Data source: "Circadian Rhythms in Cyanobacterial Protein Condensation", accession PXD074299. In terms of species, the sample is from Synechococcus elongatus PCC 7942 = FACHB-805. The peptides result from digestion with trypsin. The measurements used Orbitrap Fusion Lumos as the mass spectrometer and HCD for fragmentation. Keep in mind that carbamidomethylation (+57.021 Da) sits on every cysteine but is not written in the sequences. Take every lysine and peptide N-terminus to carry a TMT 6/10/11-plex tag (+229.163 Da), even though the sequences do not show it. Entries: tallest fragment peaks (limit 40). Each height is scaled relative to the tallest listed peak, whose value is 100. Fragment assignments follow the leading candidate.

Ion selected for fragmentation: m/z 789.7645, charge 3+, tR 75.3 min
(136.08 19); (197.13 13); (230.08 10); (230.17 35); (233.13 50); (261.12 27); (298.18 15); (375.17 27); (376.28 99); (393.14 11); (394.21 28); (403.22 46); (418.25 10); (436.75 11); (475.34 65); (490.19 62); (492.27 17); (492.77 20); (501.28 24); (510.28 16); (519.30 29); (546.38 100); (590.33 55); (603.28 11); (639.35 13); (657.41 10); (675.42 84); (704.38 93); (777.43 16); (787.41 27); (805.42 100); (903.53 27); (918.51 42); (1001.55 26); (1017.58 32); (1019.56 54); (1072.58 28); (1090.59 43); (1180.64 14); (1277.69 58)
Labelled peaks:
376.28	y1
475.34	y2
546.38	y3
675.42	y4
903.53	y6
1017.58	y7
1180.64	y8
1277.69	y9
639.35	y9^2
418.25	b2
519.30	b3
590.33	b4
704.38	b5
805.42	b6
918.51	b7
1019.56	b8
1090.59	b9
657.41	y4-18
787.41	b6-18
1001.55	b8-18
1072.58	b9-18
777.43	a6
230.08	int(ND)
233.13	int(PY-28)
261.12	int(PY)
375.17	int(PYN)
393.14	int(YND)
490.19	int(PYND)
603.28	int(PYNDL)
136.08	imm. Y
230.17	intact tag
ID: STTANTLTAPYNDLEAVK, probability 99%
Monoisotopic mass: 2366.2735 Da
Explained intensity: 87%
Bonds covered: 15 of 17
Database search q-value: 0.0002